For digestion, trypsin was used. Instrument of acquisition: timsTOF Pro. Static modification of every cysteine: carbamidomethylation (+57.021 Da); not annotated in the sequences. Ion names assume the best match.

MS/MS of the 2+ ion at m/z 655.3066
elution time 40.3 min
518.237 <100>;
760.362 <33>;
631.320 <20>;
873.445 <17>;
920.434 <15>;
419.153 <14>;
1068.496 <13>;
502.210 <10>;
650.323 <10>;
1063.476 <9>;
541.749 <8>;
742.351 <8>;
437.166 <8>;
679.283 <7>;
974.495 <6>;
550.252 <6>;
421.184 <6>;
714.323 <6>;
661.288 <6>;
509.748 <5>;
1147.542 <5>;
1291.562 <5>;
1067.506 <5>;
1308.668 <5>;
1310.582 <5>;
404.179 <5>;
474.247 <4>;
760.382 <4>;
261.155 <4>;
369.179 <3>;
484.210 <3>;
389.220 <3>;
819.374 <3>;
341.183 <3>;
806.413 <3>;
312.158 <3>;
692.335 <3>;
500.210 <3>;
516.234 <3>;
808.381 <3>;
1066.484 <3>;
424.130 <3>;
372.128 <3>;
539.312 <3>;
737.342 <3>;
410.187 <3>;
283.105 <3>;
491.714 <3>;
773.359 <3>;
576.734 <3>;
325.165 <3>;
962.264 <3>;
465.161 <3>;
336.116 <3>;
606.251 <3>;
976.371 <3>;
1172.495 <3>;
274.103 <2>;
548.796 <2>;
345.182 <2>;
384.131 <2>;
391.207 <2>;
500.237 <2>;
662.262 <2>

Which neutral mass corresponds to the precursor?
1308.599 Da, where the mass equals 2 times (m/z − 1.00728).

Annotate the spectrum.
261.155 -> y2; 421.184 -> y3; 518.237 -> y4; 631.320 -> y5; 760.362 -> y6; 873.445 -> y7; 974.495 -> y8; 336.116 -> b3; 437.166 -> b4; 550.252 -> b5; 742.351 -> y6-H2O; 419.153 -> b4-H2O; 274.103 -> internal-GDT

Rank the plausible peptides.
1) YGDTIEIPCNK [0.99]

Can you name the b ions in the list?
b3, b4 and b5.

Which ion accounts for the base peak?
It is y4 at m/z 518.237: the last 4 residues (PCNK), charge 1+.